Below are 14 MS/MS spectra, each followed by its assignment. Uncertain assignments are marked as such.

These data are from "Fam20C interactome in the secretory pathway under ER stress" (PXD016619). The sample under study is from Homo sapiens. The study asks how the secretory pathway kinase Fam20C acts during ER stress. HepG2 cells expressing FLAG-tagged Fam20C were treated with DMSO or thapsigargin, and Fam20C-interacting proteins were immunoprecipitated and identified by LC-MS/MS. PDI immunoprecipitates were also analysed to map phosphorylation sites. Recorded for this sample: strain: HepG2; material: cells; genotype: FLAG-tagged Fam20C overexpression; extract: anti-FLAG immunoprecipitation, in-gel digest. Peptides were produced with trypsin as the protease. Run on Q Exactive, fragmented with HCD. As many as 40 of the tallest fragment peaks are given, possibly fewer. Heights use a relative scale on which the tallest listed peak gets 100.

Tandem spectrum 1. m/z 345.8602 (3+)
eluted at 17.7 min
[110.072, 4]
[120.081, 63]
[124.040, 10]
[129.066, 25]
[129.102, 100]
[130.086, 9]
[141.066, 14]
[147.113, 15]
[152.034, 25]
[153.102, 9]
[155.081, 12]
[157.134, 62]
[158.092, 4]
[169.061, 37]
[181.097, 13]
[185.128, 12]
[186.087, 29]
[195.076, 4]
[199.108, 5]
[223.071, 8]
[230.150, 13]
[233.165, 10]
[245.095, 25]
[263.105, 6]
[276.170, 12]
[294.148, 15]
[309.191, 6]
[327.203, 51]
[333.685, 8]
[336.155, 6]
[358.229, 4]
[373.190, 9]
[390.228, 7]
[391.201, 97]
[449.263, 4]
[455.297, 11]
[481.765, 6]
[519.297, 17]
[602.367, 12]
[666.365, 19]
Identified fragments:
y1: 147.113
y2: 294.148
y3: 391.201
y4: 519.297
y5: 666.365
y5(2+): 333.685
y6(2+): 390.228
b2: 186.087
y1-H2O: 129.102
y1-NH3: 130.086
y2-CH4SO: 230.150
y3-CH4SO: 327.203
y3-H2O: 373.190
y4-CH4SO: 455.297
y5-CH4SO: 602.367
y6-CH4SO(2+): 358.229
b2-NH3: 169.061
a2: 158.092
internal-AL-CO: 157.134
internal-AL: 185.128
internal-PM[Oxidation]: 245.095
internal-FK: 276.170
imm F: 120.081
Likeliest peptide: GQALFKPM[Oxidation]K
Assignment confidence: 0.98
Error: +0.5 ppm | Taxon: Homo sapiens | Termini: one end was not made by the enzyme | Order taken from the database: G1-Q2

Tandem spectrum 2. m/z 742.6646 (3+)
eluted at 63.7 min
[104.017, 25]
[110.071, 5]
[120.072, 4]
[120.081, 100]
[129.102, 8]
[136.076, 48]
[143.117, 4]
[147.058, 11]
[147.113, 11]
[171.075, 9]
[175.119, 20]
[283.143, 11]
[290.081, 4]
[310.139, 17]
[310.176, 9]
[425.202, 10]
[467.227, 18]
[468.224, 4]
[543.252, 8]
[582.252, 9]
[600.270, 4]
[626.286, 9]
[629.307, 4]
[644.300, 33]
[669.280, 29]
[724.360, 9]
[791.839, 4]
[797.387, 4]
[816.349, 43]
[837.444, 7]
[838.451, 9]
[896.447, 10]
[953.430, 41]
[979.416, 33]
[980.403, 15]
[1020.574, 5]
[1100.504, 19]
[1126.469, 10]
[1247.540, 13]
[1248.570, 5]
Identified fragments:
y1: 175.119
y3: 467.227
y4: 582.252
y5: 669.280
y6: 816.349
y7: 979.416
y8: 1126.469
y12(2+): 791.839
b4: 543.252
b5: 644.300
b8: 953.430
b9: 1100.504
b5-H2O: 626.286
internal-PPD: 310.139
internal-ETPP: 425.202
imm F: 120.081
imm Y: 136.076
Likeliest peptide: REQETPPDFFYFSDYER
Assignment confidence: 0.99
Error: +0.8 ppm | Taxon: Homo sapiens | Termini: one end was not made by the enzyme | Order taken from the database: R1-E4, P6-D8, Y15-E16

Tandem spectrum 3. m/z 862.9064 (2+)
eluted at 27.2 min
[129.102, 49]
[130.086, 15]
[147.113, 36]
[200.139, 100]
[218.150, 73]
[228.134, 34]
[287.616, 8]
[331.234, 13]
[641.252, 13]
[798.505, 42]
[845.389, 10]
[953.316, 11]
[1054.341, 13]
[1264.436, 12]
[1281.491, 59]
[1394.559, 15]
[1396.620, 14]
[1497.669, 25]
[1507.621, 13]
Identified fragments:
y1: 147.113
y2: 218.150
y3: 331.234
y12: 1396.620
y13: 1497.669
b2: 228.134
b11: 1281.491
b12: 1394.559
y1-H2O: 129.102
y1-NH3: 130.086
a2: 200.139
Likeliest peptide: NLTEDNSQNQDLIAK and a sodium ion in place of a proton (+21.982 Da), position not fixed by the fragments
Assignment confidence: 0.40

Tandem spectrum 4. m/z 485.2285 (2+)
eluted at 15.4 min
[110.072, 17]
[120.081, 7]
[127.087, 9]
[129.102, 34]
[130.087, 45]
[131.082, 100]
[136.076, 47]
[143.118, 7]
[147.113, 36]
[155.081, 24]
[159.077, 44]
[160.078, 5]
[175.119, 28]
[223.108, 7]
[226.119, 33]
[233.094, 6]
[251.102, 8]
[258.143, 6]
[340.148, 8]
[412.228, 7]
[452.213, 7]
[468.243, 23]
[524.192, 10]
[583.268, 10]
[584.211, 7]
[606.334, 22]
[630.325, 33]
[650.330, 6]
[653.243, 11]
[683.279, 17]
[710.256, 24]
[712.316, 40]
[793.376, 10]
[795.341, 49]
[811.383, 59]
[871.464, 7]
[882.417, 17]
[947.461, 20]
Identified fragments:
y1: 147.113
y4: 468.243
y5: 583.268
y6: 712.316
y7: 811.383
y8: 882.417
b2: 159.077
b3: 258.143
b6: 653.243
b7: 710.256
y1-H2O: 129.102
y1-NH3: 130.087
y7-H2O: 793.376
a2: 131.082
Likeliest peptide: SAVEDEGLK plus a sodium ion in place of a proton (+21.982 Da), site not determined
Assignment confidence: 0.90
Taxon: Homo sapiens

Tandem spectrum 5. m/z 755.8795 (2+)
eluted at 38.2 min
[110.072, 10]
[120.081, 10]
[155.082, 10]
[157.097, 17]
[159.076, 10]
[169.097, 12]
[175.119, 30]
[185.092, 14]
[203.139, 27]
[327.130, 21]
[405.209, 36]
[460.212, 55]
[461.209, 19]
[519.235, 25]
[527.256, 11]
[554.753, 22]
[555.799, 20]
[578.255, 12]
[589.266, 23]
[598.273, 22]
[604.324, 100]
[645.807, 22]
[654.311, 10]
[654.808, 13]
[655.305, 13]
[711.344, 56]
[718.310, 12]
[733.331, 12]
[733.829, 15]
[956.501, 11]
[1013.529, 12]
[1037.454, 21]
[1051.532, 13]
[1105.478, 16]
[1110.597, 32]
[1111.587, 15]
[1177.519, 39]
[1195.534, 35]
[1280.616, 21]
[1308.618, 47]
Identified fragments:
y2: 203.139
y12: 1051.532
b4: 460.212
b6: 654.311
b7: 711.344
b11: 1037.454
b11(2+): 519.235
b12(2+): 554.753
b13: 1195.534
b13(2+): 598.273
b14: 1308.618
b14(2+): 654.808
b13-H2O: 1177.519
b13-H2O(2+): 589.266
b14-H2O(2+): 645.807
a14: 1280.616
internal-PG: 155.082
internal-SP-CO: 157.097
internal-AS: 159.076
internal-SP: 185.092
internal-PGGD: 327.130
b14(2+)+i: 655.305
Likeliest peptide: RSESPPGPGGDASLLA
Assignment confidence: 0.90
Error: +1.4 ppm | Taxon: Homo sapiens | Termini: one end was not made by the enzyme | Order taken from the database: R1-S4, P8-D11, L15-A16

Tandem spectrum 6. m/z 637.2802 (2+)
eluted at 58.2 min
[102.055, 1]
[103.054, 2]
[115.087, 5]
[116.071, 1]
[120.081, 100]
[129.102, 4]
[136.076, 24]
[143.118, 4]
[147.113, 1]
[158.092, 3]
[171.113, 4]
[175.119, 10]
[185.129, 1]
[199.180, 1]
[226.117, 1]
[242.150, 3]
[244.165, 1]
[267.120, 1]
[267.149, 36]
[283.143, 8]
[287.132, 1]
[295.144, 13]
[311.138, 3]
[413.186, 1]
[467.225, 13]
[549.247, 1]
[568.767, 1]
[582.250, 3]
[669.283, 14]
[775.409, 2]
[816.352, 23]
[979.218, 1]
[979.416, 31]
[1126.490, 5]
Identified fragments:
y1: 175.119
y3: 467.225
y4: 582.250
y5: 669.283
y6: 816.352
y7: 979.416
y8: 1126.490
b2: 295.144
y1-NH3: 158.092
y2-NH3: 287.132
a2: 267.149
internal-FY-CO: 283.143
internal-FY: 311.138
imm E: 102.055
imm F: 120.081
imm Y: 136.076
Likeliest peptide: FFYFSDYER
Assignment confidence: 0.99
Error: +0.6 ppm | Taxon: Homo sapiens | Termini: one end was not made by the enzyme | Order taken from the database: Y7-E8

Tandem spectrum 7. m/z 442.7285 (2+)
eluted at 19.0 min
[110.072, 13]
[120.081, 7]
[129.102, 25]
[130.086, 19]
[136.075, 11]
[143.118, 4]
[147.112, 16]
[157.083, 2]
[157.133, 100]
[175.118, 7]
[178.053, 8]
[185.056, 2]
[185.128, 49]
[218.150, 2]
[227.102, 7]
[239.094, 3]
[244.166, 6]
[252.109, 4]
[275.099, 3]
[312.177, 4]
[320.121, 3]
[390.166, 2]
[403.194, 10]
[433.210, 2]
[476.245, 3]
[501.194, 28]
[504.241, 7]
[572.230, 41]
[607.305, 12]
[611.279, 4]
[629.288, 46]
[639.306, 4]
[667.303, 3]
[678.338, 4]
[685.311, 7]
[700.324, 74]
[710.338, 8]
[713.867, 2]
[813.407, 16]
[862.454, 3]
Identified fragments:
y1: 147.112
y2: 218.150
y5: 629.288
y6: 700.324
y7: 813.407
b2: 185.128
b5: 504.241
b6: 667.303
y1-H2O: 129.102
y1-NH3: 130.086
y5-H2O: 611.279
a2: 157.133
a5: 476.245
a6: 639.306
internal-APE[Cation:Na]: 320.121
imm Y: 136.075
Likeliest peptide: ALAPEYAK with a sodium ion in place of a proton (+21.982 Da); the site is not settled
Assignment confidence: 0.90
Taxon: Homo sapiens

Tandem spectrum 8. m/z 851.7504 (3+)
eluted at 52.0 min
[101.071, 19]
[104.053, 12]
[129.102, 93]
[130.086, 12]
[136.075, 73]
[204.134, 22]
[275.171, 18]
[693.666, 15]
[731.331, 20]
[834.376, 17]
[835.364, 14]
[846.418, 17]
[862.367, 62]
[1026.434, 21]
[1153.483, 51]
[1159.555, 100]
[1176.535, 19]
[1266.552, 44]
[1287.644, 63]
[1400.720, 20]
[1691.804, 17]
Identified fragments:
y2: 204.134
y3: 275.171
y10: 1159.555
y11: 1287.644
y12: 1400.720
y14(2+): 846.418
b7: 731.331
b8: 862.367
b10: 1153.483
b11: 1266.552
y1-H2O: 129.102
y1-NH3: 130.086
a8: 834.376
imm Q: 101.071
imm M: 104.053
imm Y: 136.075
Likeliest peptide: SRAEAESMYQIKYEELQSLAGK + a sodium ion in place of a proton (+21.982 Da) (site open)
Assignment confidence: 0.40

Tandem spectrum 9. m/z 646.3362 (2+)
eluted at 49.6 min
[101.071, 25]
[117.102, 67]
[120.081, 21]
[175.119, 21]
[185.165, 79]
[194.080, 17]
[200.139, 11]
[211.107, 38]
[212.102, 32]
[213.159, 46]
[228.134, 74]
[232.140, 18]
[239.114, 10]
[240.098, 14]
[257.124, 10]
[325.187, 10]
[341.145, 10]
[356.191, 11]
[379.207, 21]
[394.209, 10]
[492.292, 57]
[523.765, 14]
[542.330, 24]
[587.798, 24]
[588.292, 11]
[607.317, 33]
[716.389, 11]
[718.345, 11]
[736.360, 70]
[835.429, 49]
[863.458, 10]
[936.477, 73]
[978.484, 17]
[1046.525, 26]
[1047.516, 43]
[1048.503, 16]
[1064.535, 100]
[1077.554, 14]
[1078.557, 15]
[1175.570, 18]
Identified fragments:
y1: 175.119
y2: 232.140
y3: 379.207
y4: 492.292
y5: 607.317
y6: 736.360
y7: 835.429
y8: 936.477
y9: 1064.535
b2: 228.134
b3: 356.191
y6-H2O: 718.345
y9-H2O: 1046.525
y9-NH3: 1047.516
y9-H2O(2+): 523.765
y10-NH3: 1175.570
y10-H2O(2+): 587.798
y10-NH3(2+): 588.292
b2-NH3: 211.107
a2: 200.139
internal-QQ: 257.124
imm Q: 101.071
imm F: 120.081
Likeliest peptide: VQQTVQ[Deamidated]DLFGR
Assignment confidence: 0.99
Error: +0.8 ppm | Taxon: Homo sapiens | Order taken from the database: V1-Q2

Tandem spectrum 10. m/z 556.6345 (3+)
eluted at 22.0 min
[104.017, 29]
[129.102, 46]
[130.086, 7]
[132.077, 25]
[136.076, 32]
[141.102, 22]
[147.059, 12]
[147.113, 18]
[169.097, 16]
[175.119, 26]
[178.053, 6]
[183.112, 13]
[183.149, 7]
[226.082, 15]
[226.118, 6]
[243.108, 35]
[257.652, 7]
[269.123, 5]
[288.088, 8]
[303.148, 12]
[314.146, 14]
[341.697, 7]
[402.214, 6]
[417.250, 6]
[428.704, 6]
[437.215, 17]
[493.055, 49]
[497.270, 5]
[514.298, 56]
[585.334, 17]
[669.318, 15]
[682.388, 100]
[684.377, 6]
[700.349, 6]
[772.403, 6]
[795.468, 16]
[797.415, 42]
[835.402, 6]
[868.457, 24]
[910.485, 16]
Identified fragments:
y1: 175.119
y3: 417.250
y4: 514.298
y4(2+): 257.652
y5: 585.334
y6: 682.388
y6(2+): 341.697
y7: 795.468
b2: 303.148
b3: 402.214
b7(2+): 437.215
y4-NH3: 497.270
b7-NH3(2+): 428.704
Likeliest peptide: C[Carbamidomethyl]K[Methyl]VNNKDLPAPIER
Assignment confidence: 0.90
Error: -0.5 ppm | Order taken from the database: C1-K2, N4-D7, I12-E13

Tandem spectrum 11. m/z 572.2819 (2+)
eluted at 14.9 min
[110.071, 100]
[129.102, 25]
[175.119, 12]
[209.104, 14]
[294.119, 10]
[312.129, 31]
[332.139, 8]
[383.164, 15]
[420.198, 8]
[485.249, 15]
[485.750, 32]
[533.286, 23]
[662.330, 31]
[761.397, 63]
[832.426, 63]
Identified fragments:
y1: 175.119
y3: 420.198
y4: 533.286
y5: 662.330
y6: 761.397
y7: 832.426
y8(2+): 485.249
b3: 312.129
b4: 383.164
y2-NH3: 332.139
b3-H2O: 294.119
internal-HA: 209.104
imm H: 110.071
Likeliest peptide: SSHAVELAC[Propionamide]R
Assignment confidence: 0.75

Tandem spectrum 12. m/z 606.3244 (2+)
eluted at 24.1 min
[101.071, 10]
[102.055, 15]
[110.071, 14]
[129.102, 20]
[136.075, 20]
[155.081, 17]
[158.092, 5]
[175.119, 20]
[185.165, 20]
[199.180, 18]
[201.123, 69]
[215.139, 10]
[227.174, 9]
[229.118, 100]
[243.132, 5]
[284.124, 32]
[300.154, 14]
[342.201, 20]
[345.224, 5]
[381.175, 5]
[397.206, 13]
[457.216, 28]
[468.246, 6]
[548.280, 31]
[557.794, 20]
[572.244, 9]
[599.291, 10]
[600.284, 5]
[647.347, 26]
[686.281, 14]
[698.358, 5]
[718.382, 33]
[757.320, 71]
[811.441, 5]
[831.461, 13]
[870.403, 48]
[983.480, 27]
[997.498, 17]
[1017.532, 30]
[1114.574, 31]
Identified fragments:
y1: 175.119
y5: 548.280
y6: 647.347
y7: 718.382
y8: 831.461
y10: 1017.532
y11: 1114.574
y11(2+): 557.794
b4: 381.175
y1-NH3: 158.092
internal-PGE: 284.124
internal-GEL: 300.154
internal-PGEL: 397.206
internal-PGELA: 468.246
imm E: 102.055
Likeliest peptide: PPGELAVTANSR
Assignment confidence: 0.99
Error: +3.0 ppm | Taxon: Homo sapiens | Termini: one end was not made by the enzyme | Order taken from the database: G3-E4, T8-S11

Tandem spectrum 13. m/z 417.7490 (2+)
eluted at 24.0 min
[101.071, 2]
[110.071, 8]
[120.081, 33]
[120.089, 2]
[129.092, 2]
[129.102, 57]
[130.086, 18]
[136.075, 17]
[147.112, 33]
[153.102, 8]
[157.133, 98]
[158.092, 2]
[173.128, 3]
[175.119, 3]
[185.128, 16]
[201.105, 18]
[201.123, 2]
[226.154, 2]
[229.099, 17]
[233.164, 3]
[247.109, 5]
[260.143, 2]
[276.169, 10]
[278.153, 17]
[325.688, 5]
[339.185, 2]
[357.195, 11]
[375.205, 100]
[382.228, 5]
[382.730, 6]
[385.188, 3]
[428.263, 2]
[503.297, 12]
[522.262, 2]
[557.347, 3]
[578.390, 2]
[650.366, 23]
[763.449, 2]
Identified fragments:
y1: 147.112
y2: 278.153
y3: 375.205
y4: 503.297
y5: 650.366
y5(2+): 325.688
y6: 763.449
y6(2+): 382.228
b2: 185.128
b5: 557.347
y1-H2O: 129.102
y1-NH3: 130.086
y2-H2O: 260.143
y3-H2O: 357.195
a2: 157.133
internal-PM-CO: 201.105
internal-KP: 226.154
internal-PM: 229.099
internal-FK: 276.169
imm F: 120.081
Likeliest peptide: ALFKPMK
Assignment confidence: 0.99
Error: +0.1 ppm | Taxon: Homo sapiens | Termini: one end was not made by the enzyme | Order taken from the database: none

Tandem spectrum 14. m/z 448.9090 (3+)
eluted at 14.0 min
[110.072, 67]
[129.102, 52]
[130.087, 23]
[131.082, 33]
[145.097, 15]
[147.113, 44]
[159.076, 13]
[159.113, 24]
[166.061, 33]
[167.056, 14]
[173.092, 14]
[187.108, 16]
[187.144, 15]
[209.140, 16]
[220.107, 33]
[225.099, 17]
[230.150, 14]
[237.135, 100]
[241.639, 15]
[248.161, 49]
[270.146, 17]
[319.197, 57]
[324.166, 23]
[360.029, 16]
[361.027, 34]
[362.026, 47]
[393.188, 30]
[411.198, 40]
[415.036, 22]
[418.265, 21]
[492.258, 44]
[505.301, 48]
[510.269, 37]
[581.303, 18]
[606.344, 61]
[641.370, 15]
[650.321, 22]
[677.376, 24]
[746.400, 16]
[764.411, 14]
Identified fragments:
y1: 147.113
y2: 248.161
y3: 319.197
y4: 418.265
y5: 505.301
y6: 606.344
y7: 677.376
y8: 764.411
b2: 237.135
b3: 324.166
b4: 411.198
b5: 510.269
b6: 581.303
y1-H2O: 129.102
y1-NH3: 130.087
y2-H2O: 230.150
y8-H2O: 746.400
b4-H2O: 393.188
b5-H2O: 492.258
b7-H2O: 650.321
a2: 209.140
internal-AS-CO: 131.082
internal-AT-CO: 145.097
internal-AS: 159.076
internal-SV-CO: 159.113
internal-AT: 173.092
internal-SV: 187.108
internal-HS: 225.099
imm H: 110.072
Likeliest peptide: VHSSVASATSVATK
Assignment confidence: 0.99
Error: +0.5 ppm | Taxon: Homo sapiens | Termini: one end was not made by the enzyme | Order taken from the database: V1-H2